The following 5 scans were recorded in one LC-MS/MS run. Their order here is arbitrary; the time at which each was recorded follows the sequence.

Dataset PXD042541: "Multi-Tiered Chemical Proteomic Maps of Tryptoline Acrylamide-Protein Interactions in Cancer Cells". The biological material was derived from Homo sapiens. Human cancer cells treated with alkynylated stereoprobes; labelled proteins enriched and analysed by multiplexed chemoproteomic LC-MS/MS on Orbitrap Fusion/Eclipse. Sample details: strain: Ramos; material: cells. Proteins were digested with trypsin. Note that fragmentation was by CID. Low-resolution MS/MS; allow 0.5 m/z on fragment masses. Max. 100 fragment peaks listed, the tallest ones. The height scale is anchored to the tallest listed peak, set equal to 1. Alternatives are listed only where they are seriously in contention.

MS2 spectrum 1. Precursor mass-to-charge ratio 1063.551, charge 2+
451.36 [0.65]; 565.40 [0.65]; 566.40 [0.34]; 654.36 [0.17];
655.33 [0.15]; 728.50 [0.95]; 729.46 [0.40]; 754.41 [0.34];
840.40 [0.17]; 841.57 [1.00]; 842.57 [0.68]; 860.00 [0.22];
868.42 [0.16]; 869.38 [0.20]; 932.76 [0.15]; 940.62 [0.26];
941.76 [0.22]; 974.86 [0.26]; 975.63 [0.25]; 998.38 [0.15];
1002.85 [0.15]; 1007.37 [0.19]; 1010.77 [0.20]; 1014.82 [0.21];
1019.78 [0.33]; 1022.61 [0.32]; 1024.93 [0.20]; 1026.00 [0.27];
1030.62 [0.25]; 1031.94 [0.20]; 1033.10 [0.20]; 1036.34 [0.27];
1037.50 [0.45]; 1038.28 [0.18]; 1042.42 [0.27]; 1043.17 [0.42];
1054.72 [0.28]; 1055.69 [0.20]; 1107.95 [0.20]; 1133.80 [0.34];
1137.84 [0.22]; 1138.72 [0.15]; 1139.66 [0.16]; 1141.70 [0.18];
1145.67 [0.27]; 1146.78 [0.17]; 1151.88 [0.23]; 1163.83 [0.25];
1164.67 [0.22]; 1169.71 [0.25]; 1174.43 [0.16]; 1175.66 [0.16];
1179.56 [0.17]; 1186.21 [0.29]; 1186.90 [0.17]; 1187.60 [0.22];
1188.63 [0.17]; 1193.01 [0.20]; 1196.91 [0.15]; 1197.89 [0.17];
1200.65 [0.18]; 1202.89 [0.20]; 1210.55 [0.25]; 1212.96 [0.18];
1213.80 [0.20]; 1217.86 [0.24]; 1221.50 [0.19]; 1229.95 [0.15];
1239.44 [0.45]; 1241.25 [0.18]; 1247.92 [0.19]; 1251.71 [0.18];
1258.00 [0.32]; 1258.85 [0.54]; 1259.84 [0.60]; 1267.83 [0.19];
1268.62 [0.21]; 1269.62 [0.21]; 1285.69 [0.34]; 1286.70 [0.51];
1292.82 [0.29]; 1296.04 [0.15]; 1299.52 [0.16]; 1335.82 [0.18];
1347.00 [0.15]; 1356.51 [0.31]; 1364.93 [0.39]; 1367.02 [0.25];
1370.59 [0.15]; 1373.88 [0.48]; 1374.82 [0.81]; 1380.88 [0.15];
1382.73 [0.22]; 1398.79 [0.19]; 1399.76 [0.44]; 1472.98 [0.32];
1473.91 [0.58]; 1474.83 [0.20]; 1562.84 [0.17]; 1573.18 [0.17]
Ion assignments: 841.57 y4; 728.50 y3; 842.57 y4 iso1; 451.36 y1; 565.40 y2; 1258.85 y8; 1373.88 y9; 729.46 y3 iso1; 1285.69 b11; 1472.98 y10; 1054.72 y6; 940.62 y5; 1268.62 b11-NH3; 1269.62 b11-NH3 iso1; 1055.69 y6 iso1; 1398.79 b12; 654.36 b5; 868.42 b7
Candidate: YEDFVVDGFNVLYNK[TMTpro]
Chance of being right: 99%
Eluted at 137.4 min

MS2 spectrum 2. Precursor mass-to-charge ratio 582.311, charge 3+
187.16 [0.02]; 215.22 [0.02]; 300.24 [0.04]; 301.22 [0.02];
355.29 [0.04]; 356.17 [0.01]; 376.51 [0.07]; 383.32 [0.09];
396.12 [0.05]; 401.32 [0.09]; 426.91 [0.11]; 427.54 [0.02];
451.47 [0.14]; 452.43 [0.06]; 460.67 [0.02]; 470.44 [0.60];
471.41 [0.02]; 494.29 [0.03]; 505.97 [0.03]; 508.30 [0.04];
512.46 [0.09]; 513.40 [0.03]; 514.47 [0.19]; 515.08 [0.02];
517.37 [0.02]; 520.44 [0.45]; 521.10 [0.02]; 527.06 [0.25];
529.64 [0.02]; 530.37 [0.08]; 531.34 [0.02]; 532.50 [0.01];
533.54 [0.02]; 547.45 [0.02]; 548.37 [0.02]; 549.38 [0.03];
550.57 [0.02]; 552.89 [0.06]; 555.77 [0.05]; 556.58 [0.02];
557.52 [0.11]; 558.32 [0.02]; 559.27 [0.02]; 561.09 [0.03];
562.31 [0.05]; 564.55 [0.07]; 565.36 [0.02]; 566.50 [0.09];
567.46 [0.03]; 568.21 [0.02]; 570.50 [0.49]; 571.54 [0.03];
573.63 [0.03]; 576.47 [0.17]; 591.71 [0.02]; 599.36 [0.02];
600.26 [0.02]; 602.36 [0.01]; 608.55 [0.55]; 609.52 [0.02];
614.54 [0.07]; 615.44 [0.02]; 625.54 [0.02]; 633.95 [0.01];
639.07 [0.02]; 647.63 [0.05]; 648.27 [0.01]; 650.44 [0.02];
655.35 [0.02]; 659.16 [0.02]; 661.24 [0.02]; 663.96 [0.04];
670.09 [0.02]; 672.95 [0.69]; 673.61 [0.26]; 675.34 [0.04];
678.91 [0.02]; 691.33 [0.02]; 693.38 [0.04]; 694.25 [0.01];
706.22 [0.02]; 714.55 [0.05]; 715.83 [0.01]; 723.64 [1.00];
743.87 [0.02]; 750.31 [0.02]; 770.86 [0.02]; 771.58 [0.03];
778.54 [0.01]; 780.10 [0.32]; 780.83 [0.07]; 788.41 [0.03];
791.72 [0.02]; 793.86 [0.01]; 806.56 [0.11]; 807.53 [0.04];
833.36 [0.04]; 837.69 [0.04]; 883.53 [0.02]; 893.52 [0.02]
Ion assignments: 723.64 y9^2+; 672.95 y8^2+; 470.44 y5^2+; 608.55 y7^2+; 520.44 y10^3+; 780.10 y10^2+; 527.06 y6^2+; 576.47 precursor-H2O^3+; 451.47 y1; 557.52 b10-H2O^2+; 426.91 y4^2+; 806.56 b7; 566.50 b10^2+; 383.32 b4-H2O; 401.32 b4; 530.37 b5; 614.54 y2; 693.38 b6; 300.24 b3; 807.53 b7 iso1; 837.69 y11^2+; 615.44 y2 iso1; 531.34 b5 iso1; 694.25 b6 iso1
Candidate: ADLTEYLSTHYK[TMTpro]
Chance of being right: 99%
Eluted at 60.1 min

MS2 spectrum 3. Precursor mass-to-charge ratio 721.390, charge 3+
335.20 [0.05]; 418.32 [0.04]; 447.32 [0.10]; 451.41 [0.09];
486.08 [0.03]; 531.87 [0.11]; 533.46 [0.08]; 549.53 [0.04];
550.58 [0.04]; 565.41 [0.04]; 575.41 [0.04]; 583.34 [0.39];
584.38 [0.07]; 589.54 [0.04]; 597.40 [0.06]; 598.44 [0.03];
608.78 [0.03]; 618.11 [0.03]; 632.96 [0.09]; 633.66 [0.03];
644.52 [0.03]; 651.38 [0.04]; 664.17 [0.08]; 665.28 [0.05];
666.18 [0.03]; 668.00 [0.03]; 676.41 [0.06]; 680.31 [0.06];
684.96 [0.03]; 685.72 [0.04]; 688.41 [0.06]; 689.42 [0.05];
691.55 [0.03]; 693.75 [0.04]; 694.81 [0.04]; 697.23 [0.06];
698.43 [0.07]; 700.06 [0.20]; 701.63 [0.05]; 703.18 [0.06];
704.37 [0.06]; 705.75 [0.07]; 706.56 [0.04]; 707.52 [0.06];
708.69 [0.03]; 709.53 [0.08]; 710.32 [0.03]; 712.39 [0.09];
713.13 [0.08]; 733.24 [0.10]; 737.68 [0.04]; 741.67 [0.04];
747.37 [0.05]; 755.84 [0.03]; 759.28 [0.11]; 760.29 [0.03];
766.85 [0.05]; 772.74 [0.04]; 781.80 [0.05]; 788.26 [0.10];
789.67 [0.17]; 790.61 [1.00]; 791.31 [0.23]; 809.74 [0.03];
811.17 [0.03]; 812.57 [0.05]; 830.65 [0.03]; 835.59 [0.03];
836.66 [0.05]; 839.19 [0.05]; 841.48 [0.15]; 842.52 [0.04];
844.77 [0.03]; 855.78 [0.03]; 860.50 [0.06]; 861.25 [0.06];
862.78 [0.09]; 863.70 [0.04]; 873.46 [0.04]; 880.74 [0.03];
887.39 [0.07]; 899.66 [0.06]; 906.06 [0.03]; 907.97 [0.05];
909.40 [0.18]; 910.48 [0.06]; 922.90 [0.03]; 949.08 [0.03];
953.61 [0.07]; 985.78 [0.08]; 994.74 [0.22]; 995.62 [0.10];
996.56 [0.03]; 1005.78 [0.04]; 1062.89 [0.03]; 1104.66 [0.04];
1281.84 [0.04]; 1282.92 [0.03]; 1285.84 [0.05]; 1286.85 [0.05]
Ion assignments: 790.61 b9^2+; 583.34 y4; 994.74 b12^2+; 531.87 b4^2+; 733.24 b8^2+; 632.96 b6^2+; 713.13 y12^2+; 709.53 a1; 664.17 y11^2+; 584.38 y4 iso1; 836.66 b2; 335.20 y2; 486.08 y3; 1062.89 b4
Candidate: [TMTpro]-K[TMTpro]VLISDSLDPC[Trioxidation]C[Carbamidomethyl]R
Chance of being right: 90%
Eluted at 76.9 min

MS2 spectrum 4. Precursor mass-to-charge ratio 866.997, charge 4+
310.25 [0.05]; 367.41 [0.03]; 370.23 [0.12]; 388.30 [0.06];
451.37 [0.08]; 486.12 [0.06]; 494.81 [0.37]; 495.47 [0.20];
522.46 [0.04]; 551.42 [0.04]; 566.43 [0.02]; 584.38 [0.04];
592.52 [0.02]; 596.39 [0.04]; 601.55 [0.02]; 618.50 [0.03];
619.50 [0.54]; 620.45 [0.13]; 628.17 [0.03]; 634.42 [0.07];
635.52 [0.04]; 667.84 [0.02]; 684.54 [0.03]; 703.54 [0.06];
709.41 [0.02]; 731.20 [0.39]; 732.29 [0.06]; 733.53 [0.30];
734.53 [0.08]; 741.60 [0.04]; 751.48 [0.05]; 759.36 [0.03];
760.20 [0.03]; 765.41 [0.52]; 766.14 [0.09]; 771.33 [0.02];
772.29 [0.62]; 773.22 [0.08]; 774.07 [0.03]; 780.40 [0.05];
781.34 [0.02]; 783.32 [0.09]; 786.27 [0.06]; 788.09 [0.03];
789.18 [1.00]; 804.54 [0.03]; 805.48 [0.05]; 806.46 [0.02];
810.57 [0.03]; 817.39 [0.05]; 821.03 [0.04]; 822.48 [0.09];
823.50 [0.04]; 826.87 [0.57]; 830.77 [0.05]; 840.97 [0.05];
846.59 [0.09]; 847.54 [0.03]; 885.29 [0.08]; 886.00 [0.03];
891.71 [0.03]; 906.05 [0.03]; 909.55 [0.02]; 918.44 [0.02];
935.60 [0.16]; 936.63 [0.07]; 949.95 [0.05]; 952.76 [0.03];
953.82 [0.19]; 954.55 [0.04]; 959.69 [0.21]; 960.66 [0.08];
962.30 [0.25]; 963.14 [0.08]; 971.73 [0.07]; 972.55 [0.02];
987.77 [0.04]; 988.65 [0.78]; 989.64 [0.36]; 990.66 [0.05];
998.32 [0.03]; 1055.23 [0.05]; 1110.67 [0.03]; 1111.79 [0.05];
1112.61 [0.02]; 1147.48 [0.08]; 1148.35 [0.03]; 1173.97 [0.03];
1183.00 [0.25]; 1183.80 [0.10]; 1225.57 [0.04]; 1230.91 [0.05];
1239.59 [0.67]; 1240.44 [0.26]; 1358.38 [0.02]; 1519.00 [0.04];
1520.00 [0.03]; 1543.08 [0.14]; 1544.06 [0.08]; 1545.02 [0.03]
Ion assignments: 988.65 y7; 1239.59 b17^2+; 772.29 b8^2+; 619.50 y3; 494.81 y7^2+; 989.64 y7 iso1; 733.53 y4 or b4; 962.30 y16^2+; 1183.00 b16^2+; 959.69 b6; 1543.08 b8; 620.45 y3 iso1; 846.59 b5; 1147.48 b15^2+; 960.66 b6 iso1; 451.37 y1; 1544.06 b8 iso1; 634.42 b3; 310.25 y3^2+; 1111.79 b14^2+; 522.46 y2; 551.42 y8^2+; 635.52 b3 iso1; 998.32 b12^2+; 847.54 b5 iso1; 1110.67 b7; 804.54 y5; 891.71 y6
Candidate: [TMTpro]-DTIVLLC[Trioxidation]K[TMTpro]PEPELNAAIPSANPAK[TMTpro]
Chance of being right: 90%
Eluted at 136.2 min

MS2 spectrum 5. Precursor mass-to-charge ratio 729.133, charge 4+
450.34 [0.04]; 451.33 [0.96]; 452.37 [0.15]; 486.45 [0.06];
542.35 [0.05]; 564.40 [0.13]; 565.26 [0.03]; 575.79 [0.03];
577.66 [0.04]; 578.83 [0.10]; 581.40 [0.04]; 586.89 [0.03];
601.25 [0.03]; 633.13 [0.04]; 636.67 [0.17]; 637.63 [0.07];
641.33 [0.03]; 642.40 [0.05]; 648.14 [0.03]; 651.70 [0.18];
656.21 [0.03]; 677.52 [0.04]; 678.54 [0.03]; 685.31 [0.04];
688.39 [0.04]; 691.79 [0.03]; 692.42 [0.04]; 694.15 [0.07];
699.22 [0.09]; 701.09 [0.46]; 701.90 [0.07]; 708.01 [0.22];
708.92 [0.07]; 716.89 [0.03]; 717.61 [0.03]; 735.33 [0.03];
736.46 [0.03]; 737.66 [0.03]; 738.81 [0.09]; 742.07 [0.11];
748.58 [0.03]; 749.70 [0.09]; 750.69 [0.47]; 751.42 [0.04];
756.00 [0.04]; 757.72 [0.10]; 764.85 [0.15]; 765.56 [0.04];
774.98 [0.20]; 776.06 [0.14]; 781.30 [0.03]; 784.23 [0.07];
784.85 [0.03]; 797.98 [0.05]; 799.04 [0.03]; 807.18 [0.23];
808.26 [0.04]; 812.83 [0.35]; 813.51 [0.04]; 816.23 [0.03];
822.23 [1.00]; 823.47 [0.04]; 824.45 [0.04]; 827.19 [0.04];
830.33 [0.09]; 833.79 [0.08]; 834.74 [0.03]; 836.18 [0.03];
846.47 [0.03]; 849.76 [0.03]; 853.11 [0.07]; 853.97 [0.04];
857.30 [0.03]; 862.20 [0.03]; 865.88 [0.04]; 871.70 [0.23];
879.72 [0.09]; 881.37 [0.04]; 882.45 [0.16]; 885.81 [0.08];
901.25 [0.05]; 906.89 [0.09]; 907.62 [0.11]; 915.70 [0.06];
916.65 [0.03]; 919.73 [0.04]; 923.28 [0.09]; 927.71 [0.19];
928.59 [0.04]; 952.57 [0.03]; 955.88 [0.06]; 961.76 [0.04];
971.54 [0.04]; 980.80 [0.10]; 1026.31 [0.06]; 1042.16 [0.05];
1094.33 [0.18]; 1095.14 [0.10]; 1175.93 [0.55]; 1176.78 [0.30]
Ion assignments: 822.23 b14^2+; 451.33 y1; 1175.93 b19^2+; 750.69 y9^2+; 701.09 y8^2+; 812.83 b14-H2O^2+; 871.70 y11^2+; 807.18 y10^2+; 708.01 b12^2+; 651.70 b11^2+; 1094.33 b18^2+; 636.67 y7^2+; 452.37 y1 iso1; 564.40 y2; 980.80 y13^2+; 757.72 b13^2+; 879.72 b15^2+; 906.89 y12^2+; 565.26 y2 iso1
Candidate: IHQPYTLTFAELVEDYEHYIK[TMTpro]
Chance of being right: 99%
Eluted at 156.0 min